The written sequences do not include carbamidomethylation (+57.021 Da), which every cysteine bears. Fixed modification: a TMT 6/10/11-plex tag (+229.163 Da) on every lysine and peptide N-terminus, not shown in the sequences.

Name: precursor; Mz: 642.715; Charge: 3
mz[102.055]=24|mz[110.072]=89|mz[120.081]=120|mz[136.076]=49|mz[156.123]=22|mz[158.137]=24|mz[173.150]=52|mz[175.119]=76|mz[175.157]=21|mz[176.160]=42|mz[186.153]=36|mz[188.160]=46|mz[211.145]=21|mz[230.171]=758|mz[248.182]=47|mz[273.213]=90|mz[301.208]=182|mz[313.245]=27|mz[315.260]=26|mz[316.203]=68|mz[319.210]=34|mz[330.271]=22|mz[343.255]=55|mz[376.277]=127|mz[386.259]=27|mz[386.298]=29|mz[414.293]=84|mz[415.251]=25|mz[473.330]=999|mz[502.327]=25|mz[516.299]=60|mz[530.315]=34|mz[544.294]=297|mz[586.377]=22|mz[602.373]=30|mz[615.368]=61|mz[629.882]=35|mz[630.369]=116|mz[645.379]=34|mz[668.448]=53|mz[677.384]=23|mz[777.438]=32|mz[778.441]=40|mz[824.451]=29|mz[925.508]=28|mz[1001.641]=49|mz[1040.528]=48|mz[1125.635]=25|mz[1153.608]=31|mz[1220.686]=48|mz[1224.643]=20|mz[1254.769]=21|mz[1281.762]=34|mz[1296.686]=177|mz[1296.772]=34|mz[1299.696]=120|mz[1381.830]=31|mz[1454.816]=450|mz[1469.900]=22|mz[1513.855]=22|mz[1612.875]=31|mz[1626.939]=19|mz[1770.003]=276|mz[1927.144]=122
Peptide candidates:
1. ALSEFFKGDPK: firm
Mods: only the fixed ones
Molecular formula: C82[13C]12H147N16[15N]3O23
Cleavages seen: 7 of 10
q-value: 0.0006
From protein: Isoform 8 of Filamin-B (FLNB, O75369-8)
Order taken from the database: S3-E4, F6-K7, G8-D9
Explained peaks: Imm-E at 102.055, Imm-F at 120.081, intact tag at 230.171, a1 at 273.213, b1 at 301.208, y1 at 376.277, a2 at 386.298, b2 at 414.293, y2 at 473.330, internal KGD at 530.315, a4 at 602.373, b4 at 630.369, y4 at 645.379, internal FKGD at 677.384, b5 at 777.438, b7 at 1281.762, y7 at 1296.772

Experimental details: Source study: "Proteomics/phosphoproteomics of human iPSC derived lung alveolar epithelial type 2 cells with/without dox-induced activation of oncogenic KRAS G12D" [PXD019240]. Species of origin: Homo sapiens. Sample details: strain: iPSC line with NKX2-1 GFP and SFTPC tdTomato reporters; material: iPSC-derived alveolar epithelial type 2 cells; genotype: doxycycline-inducible KRAS G12D in AAVS1; extract: whole proteome; tmt mix: doxycycline vs vehicle. Protease for the digest: trypsin. Data were collected on Q Exactive HF-X. Processing: isotope clusters collapsed and converted to charge 1; other peaks left as measured.